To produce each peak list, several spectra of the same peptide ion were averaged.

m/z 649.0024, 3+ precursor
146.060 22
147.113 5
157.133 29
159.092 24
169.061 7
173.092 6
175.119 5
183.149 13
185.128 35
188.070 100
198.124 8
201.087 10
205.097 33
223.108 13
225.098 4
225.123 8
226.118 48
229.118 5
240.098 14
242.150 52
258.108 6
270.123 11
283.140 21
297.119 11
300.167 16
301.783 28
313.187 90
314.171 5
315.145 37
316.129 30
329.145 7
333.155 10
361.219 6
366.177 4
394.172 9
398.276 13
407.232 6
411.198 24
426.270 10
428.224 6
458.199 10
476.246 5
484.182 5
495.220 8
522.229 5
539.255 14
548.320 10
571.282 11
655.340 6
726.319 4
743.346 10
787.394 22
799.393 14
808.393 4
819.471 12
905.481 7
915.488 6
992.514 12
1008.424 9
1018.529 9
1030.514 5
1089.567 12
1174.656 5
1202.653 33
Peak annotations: 205.097 = y1, 333.155 = y2, 743.346 = y6, 185.128 = b2, 314.171 = b3, 655.340 = b6, 905.481 = b8, 992.514 = b9, 1089.567 = b10, 1202.653 = b11, 315.145 = y2-H2O, 316.129 = y2-NH3, 726.319 = y6-NH3, 157.133 = a2, 1174.656 = a11, 283.140 = internal PQG, 329.145 = internal AEQ, 411.198 = internal PQGQ, 539.255 = internal PQGQQ, 159.092 = imm. W
Proposed peptides:
- IAEQNVIHSPLPQGQQW | 99%
Modified residues: none
Elemental formula: C87H133N25O26
Matched intensity: 35%
Bond coverage: 9 of 16
Residues the ladder does not order: I1-A2, Q4-V6, I7-H8, P12-Q15

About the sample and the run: In terms of species, the sample is from Escherichia coli. Spectra were acquired by HCD fragmentation.